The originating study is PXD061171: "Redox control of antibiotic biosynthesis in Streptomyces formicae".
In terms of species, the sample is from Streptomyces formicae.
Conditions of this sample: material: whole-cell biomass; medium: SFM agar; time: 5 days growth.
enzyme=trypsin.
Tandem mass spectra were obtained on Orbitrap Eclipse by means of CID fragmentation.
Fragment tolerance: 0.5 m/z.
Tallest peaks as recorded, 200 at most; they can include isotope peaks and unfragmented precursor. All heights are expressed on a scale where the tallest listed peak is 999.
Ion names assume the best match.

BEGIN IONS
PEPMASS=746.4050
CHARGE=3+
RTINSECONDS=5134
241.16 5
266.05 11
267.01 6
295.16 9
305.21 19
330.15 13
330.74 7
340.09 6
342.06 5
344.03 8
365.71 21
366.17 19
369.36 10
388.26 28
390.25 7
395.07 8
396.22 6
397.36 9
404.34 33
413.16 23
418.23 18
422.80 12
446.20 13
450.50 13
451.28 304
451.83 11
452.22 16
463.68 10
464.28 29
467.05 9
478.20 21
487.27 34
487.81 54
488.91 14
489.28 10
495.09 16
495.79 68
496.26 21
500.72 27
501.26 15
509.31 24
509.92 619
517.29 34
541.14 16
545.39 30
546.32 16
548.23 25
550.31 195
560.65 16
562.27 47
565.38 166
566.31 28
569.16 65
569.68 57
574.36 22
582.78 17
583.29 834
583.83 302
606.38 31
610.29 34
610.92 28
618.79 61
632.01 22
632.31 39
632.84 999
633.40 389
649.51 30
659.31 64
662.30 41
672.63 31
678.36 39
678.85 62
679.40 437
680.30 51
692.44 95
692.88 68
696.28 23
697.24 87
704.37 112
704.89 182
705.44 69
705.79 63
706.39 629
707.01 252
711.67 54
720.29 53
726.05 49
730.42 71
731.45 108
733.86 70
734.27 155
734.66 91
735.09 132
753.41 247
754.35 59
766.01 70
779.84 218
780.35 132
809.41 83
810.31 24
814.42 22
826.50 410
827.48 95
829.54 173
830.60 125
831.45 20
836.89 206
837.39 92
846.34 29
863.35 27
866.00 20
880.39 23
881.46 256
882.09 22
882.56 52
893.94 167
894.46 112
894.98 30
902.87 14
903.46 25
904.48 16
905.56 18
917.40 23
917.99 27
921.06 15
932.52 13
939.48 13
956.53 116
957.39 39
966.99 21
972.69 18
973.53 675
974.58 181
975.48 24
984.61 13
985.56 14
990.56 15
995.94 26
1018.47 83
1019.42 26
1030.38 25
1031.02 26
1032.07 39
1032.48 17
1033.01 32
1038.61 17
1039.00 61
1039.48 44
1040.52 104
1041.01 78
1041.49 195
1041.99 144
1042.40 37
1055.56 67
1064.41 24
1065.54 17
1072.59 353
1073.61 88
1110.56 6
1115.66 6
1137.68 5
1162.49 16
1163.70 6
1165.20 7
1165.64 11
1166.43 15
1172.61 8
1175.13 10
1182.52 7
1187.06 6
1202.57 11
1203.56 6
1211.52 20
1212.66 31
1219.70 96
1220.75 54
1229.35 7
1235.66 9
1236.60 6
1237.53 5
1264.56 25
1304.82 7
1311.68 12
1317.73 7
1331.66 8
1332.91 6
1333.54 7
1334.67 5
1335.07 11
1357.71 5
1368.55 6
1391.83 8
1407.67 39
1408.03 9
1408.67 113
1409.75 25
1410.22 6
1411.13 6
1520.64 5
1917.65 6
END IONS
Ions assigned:
- y1, 451.28
- y2, 565.38
- y3, 679.40
- y4, 826.50
- y5, 973.53
- y5++, 487.27
- y6, 1072.59
- y7, 1219.70
- y8++, 678.85
- y12++, 917.40
- b1, 404.34
- b4, 753.41
- b5, 881.46
- b6, 1018.47
- b6++, 509.92
- b7++, 583.29
- b8++, 632.84
- b9++, 706.39
- b10++, 779.84
- b11++, 836.89
- b12++, 893.94
- y4-NH3, 809.41
- y5-NH3, 956.53
- y6-NH3, 1055.56
- y2 13C, 566.31
- y3 13C, 680.30
- b4 13C, 754.35
- y4-NH3 13C, 810.31
- y4 13C, 827.48
- y5-NH3 13C, 957.39
- y5 13C, 974.58
- b6 13C, 1019.42
- y6 13C, 1073.61
- y7 13C, 1220.75
ID: [TMTpro]-VFSDQHFVFFNNK[TMTpro] (99%)
PTMs: a TMTpro tag on the N-terminus and a TMTpro tag on K13; Elemental formula: C94[13C]14H155N21[15N]4O26; Monoisotopic mass: 2236.1926 Da; Precursor mass error: +0.2 ppm; Matched intensity: 54%; Protein: Tellurium resistance protein TerD (KY5_3687, A0A291QB67); Protein positions: 54-66; Protein's organism: Streptomyces formicae